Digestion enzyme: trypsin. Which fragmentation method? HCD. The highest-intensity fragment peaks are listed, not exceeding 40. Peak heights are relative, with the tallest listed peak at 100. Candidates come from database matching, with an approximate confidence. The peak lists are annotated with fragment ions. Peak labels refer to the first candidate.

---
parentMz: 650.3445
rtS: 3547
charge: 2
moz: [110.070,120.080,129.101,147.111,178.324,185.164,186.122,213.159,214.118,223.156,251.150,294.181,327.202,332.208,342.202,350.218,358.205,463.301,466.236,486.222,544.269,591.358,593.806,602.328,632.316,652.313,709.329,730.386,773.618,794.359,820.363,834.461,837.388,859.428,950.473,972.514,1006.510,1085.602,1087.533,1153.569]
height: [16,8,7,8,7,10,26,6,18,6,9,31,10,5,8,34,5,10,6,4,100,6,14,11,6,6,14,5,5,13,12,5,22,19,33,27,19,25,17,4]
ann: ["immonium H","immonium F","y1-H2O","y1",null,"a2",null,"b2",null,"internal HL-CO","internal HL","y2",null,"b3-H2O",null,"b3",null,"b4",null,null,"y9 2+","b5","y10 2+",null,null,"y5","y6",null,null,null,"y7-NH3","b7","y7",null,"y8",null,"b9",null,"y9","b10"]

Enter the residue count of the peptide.
The peptide has 11 residues.

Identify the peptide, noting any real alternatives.
#1 LVHLQGWGDFK, 99%

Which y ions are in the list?
y1, y2, y5, y6, y7, y8, y9 and y10.

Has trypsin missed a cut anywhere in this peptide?
No missed sites.

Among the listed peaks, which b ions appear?
b2, b3, b4, b5, b7, b9 and b10.